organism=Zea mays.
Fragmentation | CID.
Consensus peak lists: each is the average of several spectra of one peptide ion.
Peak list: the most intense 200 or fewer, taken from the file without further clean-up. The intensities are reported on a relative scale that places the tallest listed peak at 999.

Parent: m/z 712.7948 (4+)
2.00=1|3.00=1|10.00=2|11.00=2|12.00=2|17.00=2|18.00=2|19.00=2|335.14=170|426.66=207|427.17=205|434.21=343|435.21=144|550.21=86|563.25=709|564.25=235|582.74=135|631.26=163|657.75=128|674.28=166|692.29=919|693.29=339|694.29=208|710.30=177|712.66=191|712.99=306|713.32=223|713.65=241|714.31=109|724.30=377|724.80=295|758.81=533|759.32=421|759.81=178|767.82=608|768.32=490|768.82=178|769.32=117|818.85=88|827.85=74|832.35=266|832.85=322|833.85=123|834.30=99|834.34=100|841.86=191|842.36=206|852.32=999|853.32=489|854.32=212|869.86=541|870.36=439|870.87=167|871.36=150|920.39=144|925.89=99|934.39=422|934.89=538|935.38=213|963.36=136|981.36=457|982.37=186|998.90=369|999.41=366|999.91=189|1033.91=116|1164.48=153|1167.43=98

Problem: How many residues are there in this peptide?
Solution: 24 residues.

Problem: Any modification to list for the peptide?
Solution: Yes. To be listed: carbamidomethylation on C19 and carbamidomethylation on C23.

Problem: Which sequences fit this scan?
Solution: GHTETGSIDHEPWSFGEEC[Carbamidomethyl]EEVC[Carbamidomethyl]R - 99%

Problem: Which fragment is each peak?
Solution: 335.14 is y2 | 426.66 is y6++ | 427.17 is y6++ isotope | 434.21 is y3 | 435.21 is y3 isotope | 563.25 is y4 | 564.25 is y4 isotope | 582.74 is b11++ | 631.26 is b12++ | 657.75 is y10++ | 674.28 is y5-H2O | 692.29 is y5 | 693.29 is y5 isotope | 694.29 is y5 2nd isotope | 724.30 is b13++ | 724.80 is b13++ isotope | 758.81 is b14-H2O++ | 759.32 is b14-H2O++ isotope | 759.81 is b14-H2O++ 2nd isotope | 767.82 is b14++ | 768.32 is b14++ isotope | 768.82 is b14++ 2nd isotope | 769.32 is b14++ 3rd isotope | 832.35 is b15-H2O++ | 832.85 is b15-H2O++ isotope | 834.30 is y6-H2O | 852.32 is y6 | 853.32 is y6 isotope | 854.32 is y6 2nd isotope | 869.86 is b16++ | 870.36 is b16++ isotope | 870.87 is b16++ 2nd isotope | 871.36 is b16++ 3rd isotope | 934.39 is b17++ | 934.89 is b17++ isotope | 935.38 is b17++ 2nd isotope | 963.36 is y7-H2O | 981.36 is y7 | 982.37 is y7 isotope | 998.90 is b18++ | 999.41 is b18++ isotope | 999.91 is b18++ 2nd isotope | 1164.48 is b11 | 1167.43 is y9

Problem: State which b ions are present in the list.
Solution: b11, b12, b13, b14, b16, b17 and b18.

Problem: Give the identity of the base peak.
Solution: You are looking at y6 at m/z 852.32, which corresponds to the last 6 residues (CEEVCR), charge 1+.

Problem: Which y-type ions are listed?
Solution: y2, y3, y4, y5, y6, y7, y9 and y10.

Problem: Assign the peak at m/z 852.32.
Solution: The annotation at m/z 852.32 is y6, which stands for the last 6 residues (CEEVCR), charge 1+.